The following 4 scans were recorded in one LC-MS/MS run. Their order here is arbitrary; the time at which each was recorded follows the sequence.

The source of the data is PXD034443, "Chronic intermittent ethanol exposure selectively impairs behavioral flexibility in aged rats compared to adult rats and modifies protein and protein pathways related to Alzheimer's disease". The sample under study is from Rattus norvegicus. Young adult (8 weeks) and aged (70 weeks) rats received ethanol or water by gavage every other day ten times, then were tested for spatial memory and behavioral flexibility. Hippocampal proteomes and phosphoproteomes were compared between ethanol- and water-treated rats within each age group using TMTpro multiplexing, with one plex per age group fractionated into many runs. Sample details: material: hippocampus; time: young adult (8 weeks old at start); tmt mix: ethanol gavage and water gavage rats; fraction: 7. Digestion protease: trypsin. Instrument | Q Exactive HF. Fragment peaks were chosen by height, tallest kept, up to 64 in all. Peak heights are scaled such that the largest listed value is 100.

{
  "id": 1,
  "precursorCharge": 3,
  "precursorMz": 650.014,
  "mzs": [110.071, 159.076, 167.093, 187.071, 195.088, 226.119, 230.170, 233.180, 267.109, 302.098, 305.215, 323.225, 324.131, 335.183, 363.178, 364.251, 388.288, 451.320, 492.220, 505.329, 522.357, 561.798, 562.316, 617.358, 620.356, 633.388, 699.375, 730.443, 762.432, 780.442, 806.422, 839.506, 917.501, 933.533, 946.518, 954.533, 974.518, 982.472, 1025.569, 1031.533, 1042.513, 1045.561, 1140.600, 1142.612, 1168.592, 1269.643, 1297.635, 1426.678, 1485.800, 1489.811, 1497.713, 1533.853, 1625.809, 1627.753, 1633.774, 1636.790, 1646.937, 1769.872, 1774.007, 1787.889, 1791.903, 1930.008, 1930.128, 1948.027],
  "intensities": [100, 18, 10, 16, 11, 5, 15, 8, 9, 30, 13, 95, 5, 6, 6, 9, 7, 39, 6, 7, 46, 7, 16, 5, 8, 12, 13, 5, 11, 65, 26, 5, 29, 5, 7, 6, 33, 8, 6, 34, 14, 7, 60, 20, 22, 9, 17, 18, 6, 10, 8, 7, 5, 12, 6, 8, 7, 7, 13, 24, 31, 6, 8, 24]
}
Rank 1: [TMTpro]-DADLSPAGHEEAK[TMTpro] (almost certain)
Peak labels:
* 110.071 = Imm-H
* 159.076 = internal AD-CO
* 167.093 = internal GH-CO
* 187.071 = internal AD
* 195.088 = internal GH
* 226.119 = internal PAG
* 267.109 = internal HE
* 305.215 = cleaved tag
* 324.131 = internal GHE
* 363.178 = internal PAGH
* 451.320 = y1
* 492.220 = internal PAGHE
* 505.329 = y2-NH3
* 522.357 = y2
* 633.388 = y3-H2O
* 762.432 = y4-H2O
* 780.442 = y4
* 806.422 = b5
* 917.501 = y5
* 946.518 = a7
* 974.518 = b7
* 1031.533 = b8
* 1045.561 = y7
* 1140.600 = a9
* 1142.612 = y8
* 1168.592 = b9
* 1269.643 = a10
* 1297.635 = b10
* 1426.678 = b11
* 1497.713 = b12
* 1948.027 = prec
Elution time: 73.3 minutes

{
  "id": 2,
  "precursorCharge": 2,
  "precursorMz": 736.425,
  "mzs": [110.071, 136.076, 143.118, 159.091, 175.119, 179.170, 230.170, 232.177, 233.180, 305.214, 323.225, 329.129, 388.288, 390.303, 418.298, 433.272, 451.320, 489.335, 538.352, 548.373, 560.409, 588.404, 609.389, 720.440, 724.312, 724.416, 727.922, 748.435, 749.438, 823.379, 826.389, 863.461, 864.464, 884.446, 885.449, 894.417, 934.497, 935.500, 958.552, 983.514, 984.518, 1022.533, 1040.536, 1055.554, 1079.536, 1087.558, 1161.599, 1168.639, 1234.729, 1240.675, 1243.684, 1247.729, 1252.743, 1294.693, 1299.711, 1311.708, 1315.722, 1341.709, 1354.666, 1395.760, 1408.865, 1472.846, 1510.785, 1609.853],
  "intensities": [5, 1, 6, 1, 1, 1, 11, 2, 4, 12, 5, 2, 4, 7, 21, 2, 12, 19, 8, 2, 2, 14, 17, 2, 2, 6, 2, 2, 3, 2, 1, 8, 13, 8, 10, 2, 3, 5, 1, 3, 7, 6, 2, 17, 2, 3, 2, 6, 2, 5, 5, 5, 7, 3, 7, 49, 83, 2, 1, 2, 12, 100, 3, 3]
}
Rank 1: [TMTpro]-LAVC[Carbamidomethyl]DASK[TMTpro] (almost certain)
Peak labels:
* 305.214 = cleaved tag
* 390.303 = a1
* 418.298 = b1
* 451.320 = y1
* 489.335 = b2
* 538.352 = y2
* 560.409 = a3
* 588.404 = b3
* 609.389 = y3
* 720.440 = a4
* 724.416 = y4
* 748.435 = b4
* 863.461 = b5
* 884.446 = y5
* 934.497 = b6
* 983.514 = y6
Elution time: 58.4 minutes

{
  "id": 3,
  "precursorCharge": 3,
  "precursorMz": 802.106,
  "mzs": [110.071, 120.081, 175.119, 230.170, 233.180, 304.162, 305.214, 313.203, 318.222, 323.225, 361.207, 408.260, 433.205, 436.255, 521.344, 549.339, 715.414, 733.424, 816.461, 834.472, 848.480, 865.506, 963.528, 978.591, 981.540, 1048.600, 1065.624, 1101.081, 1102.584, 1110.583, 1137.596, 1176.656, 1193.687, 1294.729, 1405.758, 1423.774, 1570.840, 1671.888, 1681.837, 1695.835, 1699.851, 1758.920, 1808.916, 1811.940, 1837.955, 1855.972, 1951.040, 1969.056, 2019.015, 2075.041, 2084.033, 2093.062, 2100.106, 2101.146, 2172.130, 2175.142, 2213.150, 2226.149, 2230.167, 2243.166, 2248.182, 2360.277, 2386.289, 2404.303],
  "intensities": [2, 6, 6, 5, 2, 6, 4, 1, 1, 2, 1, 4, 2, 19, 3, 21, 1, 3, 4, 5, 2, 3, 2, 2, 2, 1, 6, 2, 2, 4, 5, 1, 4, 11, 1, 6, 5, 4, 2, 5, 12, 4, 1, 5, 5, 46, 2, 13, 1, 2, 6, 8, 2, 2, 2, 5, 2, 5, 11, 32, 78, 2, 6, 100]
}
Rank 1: [TMTpro]-MLPSTFETQSIK[TMTpro]EER (almost certain)
Peak labels:
* 120.081 = Imm-F
* 175.119 = y1
* 304.162 = y2
* 305.214 = cleaved tag
* 408.260 = a1
* 433.205 = y3
* 436.255 = b1
* 521.344 = a2
* 549.339 = b2
* 715.414 = b4-H2O
* 733.424 = b4
* 816.461 = b5-H2O
* 834.472 = b5
* 848.480 = y4-NH3
* 865.506 = y4
* 963.528 = b6-H2O
* 978.591 = y5
* 981.540 = b6
* 1048.600 = y6-NH3
* 1065.624 = y6
* 1110.583 = b7
* 1176.656 = y7-NH3
* 1193.687 = y7
* 1294.729 = y8
* 1405.758 = y9-H2O
* 1423.774 = y9
* 1570.840 = y10
* 1671.888 = y11
* 1758.920 = y12
* 1837.955 = y13-H2O
* 1855.972 = y13
* 1951.040 = y14-H2O
* 1969.056 = y14
* 2101.146 = b13
* 2213.150 = b14-NH3
* 2404.303 = prec
Elution time: 74.5 minutes

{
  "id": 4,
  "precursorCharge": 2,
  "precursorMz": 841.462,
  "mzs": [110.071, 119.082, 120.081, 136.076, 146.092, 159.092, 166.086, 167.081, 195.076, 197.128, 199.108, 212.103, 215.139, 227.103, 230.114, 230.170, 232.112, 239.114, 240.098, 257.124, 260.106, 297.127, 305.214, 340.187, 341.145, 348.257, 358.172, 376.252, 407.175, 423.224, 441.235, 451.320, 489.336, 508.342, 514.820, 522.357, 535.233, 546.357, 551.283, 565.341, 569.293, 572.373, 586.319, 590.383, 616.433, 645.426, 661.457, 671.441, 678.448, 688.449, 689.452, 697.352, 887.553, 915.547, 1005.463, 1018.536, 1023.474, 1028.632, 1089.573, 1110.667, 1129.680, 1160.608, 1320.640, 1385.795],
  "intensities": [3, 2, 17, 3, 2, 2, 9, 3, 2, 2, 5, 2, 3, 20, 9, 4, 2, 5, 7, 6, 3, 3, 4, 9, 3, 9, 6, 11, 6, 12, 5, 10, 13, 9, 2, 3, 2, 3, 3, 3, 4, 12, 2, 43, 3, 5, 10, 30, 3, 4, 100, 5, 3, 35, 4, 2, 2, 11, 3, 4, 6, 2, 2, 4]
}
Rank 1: [TMTpro]-ALTVPELTQQMF (almost certain)
Peak labels:
* 120.081 = Imm-F
* 166.086 = y1
* 197.128 = internal VP
* 199.108 = internal PE-CO
* 212.103 = internal TQ-H2O
* 215.139 = internal LT
* 227.103 = internal PE
* 230.114 = internal TQ
* 232.112 = internal QM-CO
* 257.124 = internal QQ
* 260.106 = internal QM
* 297.127 = y2
* 305.214 = cleaved tag
* 340.187 = internal PEL
* 348.257 = a1
* 358.172 = internal TQQ
* 376.252 = b1
* 407.175 = y3-H2O
* 441.235 = internal PELT
* 489.336 = b2
* 535.233 = y4-H2O
* 569.293 = internal PELTQ
* 572.373 = b3-H2O
* 590.383 = b3
* 661.457 = a4
* 671.441 = b4-H2O
* 689.452 = b4
* 697.352 = internal PELTQQ
* 887.553 = a6
* 915.547 = b6
* 1028.632 = b7
* 1129.680 = b8
* 1385.795 = b10
Elution time: 107.0 minutes